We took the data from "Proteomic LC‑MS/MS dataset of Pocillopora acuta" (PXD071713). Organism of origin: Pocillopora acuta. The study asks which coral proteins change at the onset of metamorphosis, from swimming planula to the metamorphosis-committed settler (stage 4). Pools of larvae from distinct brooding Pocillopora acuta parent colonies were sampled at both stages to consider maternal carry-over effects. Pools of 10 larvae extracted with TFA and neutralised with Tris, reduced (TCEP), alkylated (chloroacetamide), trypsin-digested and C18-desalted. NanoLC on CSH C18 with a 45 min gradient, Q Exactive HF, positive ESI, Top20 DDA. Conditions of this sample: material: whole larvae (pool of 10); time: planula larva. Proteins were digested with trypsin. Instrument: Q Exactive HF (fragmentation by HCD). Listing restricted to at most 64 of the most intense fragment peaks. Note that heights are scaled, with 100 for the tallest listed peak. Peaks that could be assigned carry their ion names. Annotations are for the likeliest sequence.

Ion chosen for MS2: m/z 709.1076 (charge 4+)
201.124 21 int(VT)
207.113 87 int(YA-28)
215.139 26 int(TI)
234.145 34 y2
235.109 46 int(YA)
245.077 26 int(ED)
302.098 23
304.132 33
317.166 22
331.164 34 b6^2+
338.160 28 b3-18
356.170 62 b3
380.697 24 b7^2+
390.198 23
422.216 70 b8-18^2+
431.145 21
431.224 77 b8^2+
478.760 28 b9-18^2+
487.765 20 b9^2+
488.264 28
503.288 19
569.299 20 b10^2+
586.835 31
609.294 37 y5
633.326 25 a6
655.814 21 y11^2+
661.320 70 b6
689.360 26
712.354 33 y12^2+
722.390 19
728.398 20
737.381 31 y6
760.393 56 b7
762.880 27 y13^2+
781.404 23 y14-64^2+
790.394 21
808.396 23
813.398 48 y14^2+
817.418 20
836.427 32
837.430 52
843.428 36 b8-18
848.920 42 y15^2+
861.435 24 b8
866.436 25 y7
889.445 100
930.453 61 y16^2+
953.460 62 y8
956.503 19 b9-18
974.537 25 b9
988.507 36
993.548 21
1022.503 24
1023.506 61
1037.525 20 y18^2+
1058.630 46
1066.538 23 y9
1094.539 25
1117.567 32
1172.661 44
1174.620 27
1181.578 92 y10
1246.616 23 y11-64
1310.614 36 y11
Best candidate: AFHPAHVTIYATTLEDLSEKDIM(ox)SK
Reliability: 0.99
Next best: none
Molecular formula: C126H197N31O41S
Calculated monoisotopic mass: 2832.4004 Da
Mass error: +0.3 ppm
Backbone bonds with an ion: 17 of 24
From protein: Coactosin-like protein (pdam_00023322, A0A3M6T500)
Protein positions: 291-315
Measured neutral mass: 2832.401 Da
Stretches of unproven order: A1-H3, P4-H6, D21-M23, S24-K25